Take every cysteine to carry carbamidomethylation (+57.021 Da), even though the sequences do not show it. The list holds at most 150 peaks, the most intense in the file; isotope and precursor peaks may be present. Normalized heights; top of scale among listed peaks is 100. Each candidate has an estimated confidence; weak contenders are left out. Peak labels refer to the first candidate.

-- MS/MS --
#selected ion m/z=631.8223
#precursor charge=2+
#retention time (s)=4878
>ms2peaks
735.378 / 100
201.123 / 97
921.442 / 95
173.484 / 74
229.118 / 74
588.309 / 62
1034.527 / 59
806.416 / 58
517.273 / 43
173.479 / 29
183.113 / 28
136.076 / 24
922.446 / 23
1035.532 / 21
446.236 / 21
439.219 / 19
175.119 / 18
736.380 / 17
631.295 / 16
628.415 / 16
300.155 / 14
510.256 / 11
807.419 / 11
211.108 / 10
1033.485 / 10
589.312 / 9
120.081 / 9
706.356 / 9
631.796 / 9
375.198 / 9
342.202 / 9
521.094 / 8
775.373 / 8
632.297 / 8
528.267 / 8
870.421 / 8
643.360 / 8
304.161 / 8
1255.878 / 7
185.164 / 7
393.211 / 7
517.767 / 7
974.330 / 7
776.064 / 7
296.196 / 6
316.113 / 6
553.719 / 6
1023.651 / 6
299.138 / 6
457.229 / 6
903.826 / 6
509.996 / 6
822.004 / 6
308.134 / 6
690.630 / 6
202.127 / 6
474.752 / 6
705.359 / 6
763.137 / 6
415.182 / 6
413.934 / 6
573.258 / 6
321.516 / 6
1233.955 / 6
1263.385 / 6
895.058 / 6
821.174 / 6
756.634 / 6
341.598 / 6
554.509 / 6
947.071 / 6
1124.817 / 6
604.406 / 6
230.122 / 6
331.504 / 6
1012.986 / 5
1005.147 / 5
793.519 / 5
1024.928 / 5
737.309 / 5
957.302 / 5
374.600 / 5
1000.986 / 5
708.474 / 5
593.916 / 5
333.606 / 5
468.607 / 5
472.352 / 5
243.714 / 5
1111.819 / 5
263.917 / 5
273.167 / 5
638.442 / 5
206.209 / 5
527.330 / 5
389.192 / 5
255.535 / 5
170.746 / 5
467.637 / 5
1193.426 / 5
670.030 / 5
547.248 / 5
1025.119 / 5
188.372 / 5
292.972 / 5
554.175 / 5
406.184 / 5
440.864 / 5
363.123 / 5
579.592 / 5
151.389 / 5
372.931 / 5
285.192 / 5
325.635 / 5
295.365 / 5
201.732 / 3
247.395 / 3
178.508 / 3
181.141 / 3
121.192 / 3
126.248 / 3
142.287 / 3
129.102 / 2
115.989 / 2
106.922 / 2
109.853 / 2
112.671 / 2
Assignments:
  175.119 y1 +R
  304.161 y2 +E
  375.198 y3 +A
  446.236 y4 +A
  517.273 y5 +A
  588.309 y6 +A
  735.378 y7 +F
  806.416 y8 +A
  921.442 y9 +D
  1034.527 y10 +I
  517.767 y10 2+
  229.118 b2 +EV
  342.202 b3 +I
  457.229 b4 +D
  528.267 b5 +A
  211.108 b2-H2O
  439.219 b4-H2O
  510.256 b5-H2O
  201.123 a2
  300.155 internal-IDA
  120.081 immonium F
  202.127 a2 13C
  230.122 b2 13C
  589.312 y6 13C
  736.380 y7 13C
  807.419 y8 13C
  922.446 y9 13C
  1035.532 y10 13C
ID: EVIDAFAAAAER
Chance of being right: 0.99
Share of listed intensity explained: 54% | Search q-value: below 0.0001 | Species: Chlamydomonas reinhardtii

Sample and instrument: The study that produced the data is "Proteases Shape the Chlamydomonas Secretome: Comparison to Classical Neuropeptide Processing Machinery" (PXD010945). Material from Chlamydomonas reinhardtii was analysed. Conditions of this sample: material: soluble secretome of mating gametes; extract: SDS-PAGE gel slice, tryptic digest. Cleavage enzyme: trypsin. Measured on Orbitrap Fusion (HCD).